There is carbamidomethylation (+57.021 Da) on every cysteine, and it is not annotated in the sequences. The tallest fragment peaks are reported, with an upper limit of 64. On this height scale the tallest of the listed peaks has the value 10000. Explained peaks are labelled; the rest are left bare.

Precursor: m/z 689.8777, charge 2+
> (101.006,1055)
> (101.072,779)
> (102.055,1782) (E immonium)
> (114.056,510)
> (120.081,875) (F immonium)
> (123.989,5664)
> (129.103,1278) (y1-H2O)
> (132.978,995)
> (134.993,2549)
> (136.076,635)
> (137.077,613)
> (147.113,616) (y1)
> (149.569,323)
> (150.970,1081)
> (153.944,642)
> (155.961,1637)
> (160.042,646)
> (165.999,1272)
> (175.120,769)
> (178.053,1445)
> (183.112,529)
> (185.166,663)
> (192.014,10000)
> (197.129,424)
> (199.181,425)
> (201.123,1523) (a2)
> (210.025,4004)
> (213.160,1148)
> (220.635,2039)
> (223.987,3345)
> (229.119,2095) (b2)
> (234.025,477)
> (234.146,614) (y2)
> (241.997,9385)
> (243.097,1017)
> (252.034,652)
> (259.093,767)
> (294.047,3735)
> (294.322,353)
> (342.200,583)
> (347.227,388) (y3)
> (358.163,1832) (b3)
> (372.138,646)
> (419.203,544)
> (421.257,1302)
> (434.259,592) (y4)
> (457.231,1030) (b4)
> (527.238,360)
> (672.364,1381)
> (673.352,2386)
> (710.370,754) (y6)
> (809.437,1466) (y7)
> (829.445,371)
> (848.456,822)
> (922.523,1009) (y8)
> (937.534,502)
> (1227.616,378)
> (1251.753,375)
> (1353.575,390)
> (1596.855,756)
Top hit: LDEVIVFESLSK (good)
Precursor error: +1.2 ppm
Backbone bonds with an ion: 9 of 11
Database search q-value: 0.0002
Observed mass: 1377.741 Da

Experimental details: Peptides were generated by digestion with trypsin. Recorded on Orbitrap Fusion. Note that fragments of known charge are reported as if singly charged.